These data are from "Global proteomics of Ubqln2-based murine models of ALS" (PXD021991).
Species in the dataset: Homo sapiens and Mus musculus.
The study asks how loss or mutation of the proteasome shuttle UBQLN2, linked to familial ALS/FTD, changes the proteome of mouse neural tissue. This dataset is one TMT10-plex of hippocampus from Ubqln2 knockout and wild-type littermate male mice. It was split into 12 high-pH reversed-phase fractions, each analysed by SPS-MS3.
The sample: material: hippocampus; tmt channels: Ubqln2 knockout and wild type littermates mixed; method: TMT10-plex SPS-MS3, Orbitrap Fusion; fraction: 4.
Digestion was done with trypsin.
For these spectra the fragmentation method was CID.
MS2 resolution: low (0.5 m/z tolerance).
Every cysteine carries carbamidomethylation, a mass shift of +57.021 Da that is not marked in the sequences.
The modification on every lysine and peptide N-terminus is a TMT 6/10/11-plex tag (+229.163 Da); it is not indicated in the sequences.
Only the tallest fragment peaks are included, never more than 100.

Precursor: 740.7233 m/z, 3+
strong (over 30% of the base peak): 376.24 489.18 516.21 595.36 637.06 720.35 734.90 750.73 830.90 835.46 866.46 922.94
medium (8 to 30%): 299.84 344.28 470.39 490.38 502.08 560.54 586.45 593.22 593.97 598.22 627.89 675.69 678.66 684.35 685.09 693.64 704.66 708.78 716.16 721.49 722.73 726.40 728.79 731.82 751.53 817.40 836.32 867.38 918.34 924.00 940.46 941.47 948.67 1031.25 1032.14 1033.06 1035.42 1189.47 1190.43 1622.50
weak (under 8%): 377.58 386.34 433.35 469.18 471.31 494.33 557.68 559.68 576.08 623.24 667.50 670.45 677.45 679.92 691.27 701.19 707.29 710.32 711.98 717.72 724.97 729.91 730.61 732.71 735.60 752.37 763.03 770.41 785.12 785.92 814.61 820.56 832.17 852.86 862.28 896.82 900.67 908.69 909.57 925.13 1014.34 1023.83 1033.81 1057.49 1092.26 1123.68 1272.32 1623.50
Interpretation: RPDATTCPGSLDCALK
P(correct): 99%
Modified residues: only the fixed ones; Formula: C87[13C]8H160N24[15N]2O30S2; Calculated monoisotopic mass: 2219.1444 Da; Mass error: +1.6 ppm; Matched intensity: 60%; Backbone bonds with an ion: 12 of 15; From protein: Neural proliferation differentiation and control protein 1 (Npdc1, Q64322); Protein positions: 36-51; Taxon: Mus musculus
Peak labels: {"y1+": 376.24, "y2+": 489.18, "y3+": 560.54, "y4+": 720.35, "y5+": 835.46, "y6+": 948.67, "y7+": 1035.42, "y9+": 1189.47, "y9++": 595.36, "y10++": 675.69, "y15++": 918.34, "b1+": 386.34, "b3+": 598.22, "b3++": 299.84, "b5+": 770.41, "b7+": 1031.25, "b7++": 516.21, "b9++": 593.22, "b10++": 637.06, "b11++": 693.64, "b12++": 750.73, "b13++": 830.90, "b14++": 866.46, "b15++": 922.94, "y5-H2O+": 817.40, "y9-H2O++": 586.45, "b7-NH3+": 1014.34, "b10-H2O++": 627.89, "b11-H2O++": 684.35, "p-H2O+++": 734.90, "y4+ iso1": 721.49, "y5+ iso1": 836.32, "y9+ iso1": 1190.43}